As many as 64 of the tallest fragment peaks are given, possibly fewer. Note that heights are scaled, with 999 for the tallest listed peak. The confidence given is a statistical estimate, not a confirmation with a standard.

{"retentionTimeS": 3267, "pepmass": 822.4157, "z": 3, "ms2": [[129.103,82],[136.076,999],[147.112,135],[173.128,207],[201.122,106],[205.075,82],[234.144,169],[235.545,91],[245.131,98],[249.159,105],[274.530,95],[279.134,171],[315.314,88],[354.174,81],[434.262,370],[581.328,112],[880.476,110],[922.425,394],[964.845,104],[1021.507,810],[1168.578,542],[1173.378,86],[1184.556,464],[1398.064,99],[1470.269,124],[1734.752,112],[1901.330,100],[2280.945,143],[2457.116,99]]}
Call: SLAIDHNGNVYIGSGSGELFSISK
Posterior probability: 90%
Could also be: none
Formula: C108H169N29O37 | Precursor error: +0.8 ppm | Residues whose order the peaks leave open: S1-L2, A3-N9, G13-S16, G17-L19, S21-I22
Peaks accounted for:
* 129.10 = y1-H2O
* 136.08 = Y immonium
* 147.11 = y1
* 173.13 = a2
* 201.12 = b2
* 234.14 = y2
* 434.26 = y4
* 581.33 = y5
* 880.48 = y8
* 922.43 = b9
* 1021.51 = b10
* 1168.58 = y12
* 1184.56 = b11

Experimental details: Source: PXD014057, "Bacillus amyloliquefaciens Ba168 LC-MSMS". The sample derives from Bacillus amyloliquefaciens. Conditions of this sample: strain: Ba168 (CGMCC 6462); material: culture supernatant proteins; medium: inorganic nitrogen medium (glucose, ammonium sulfate); time: 72 h; extract: ammonium sulfate precipitate, tryptic digest. enzyme=trypsin. The mass spectrometer was Q Exactive.